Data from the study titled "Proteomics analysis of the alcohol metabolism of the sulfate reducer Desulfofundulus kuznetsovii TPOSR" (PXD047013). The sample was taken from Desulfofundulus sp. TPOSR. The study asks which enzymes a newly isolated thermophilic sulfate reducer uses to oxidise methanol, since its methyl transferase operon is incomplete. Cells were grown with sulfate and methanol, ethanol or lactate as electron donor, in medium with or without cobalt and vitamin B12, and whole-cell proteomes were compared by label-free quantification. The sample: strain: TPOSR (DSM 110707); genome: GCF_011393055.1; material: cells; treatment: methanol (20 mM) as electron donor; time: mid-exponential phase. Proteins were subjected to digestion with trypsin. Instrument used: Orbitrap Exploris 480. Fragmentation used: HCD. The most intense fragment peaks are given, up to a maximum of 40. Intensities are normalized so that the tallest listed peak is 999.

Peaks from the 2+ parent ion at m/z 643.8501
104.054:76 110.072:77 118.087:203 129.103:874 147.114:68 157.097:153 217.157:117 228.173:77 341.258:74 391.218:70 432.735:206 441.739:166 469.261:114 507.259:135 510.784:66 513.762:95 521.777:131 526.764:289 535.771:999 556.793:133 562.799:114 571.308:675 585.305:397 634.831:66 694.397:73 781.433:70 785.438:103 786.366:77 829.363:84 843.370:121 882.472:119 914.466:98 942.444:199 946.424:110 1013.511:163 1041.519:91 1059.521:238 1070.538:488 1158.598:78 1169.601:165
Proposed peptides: {"KVITDHSTMGVV": "90%"}
Mods: none
Molecular formula: C55H95N15O18S
Precursor mass error: +12.1 ppm
Intensity explained: 73%
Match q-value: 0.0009
Source protein: Stage IV sporulation protein A (SAMN02745219_02031, A0A1M6HIP2)
Cleavage: one end was not made by the enzyme
Labelled peaks: b10++ (535.771) | internal GV-CO (129.103) | b10 (1070.538) | b11++ (585.305) | b10-H2O++ (526.764) | y10 (1059.521) | b8-H2O++ (432.735) | y1 (118.087) | b8++ (441.739) | b11 (1169.601) | b9 (1013.511) | internal GV (157.097) | b9++ (507.259) | b8 (882.472) | y2 (217.157) | y9 (946.424) | y10-H2O (1041.519) | y11 (1158.598) | Imm-H (110.072) | b2 (228.173) | Imm-M (104.054) | b3 (341.258) | b6 (694.397) | b7 (781.433) | b7++ (391.218) | precursor-H2O++ (634.831)